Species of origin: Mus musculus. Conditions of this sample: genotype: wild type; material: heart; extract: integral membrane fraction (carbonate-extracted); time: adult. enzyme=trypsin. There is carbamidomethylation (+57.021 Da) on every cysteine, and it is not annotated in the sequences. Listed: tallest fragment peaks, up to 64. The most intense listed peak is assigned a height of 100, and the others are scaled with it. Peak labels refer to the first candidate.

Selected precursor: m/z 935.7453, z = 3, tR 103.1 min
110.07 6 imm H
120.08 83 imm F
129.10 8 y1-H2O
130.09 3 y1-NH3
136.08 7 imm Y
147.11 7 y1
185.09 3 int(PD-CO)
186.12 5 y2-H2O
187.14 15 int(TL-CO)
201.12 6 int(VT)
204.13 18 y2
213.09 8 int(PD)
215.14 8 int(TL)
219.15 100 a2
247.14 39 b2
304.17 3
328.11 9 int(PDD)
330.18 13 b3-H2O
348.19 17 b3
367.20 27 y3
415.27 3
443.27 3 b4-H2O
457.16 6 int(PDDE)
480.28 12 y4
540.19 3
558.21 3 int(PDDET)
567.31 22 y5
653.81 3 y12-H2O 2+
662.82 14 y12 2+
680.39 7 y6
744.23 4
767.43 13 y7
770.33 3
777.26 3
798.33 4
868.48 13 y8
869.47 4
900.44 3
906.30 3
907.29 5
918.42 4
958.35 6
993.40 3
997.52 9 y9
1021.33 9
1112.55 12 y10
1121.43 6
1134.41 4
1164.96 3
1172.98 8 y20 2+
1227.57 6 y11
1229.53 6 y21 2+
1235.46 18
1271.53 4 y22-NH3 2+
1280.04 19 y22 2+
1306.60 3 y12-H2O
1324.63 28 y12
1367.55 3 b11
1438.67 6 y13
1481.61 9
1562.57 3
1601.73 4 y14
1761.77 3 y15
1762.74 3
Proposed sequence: FVTLDEDSHCYNPDDETSLSLYGK (0.99)
Elemental formula: C121H177N29O46S
Theoretical neutral mass: 2804.2123 Da
Explained intensity: 85%
Bonds covered: 18 of 23
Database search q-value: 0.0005
Source protein: Carnitine O-palmitoyltransferase 1, muscle isoform (Cpt1b, Q924X2)
Location: 418-441
Species: Mus musculus
Precursor neutral mass: 2804.214 Da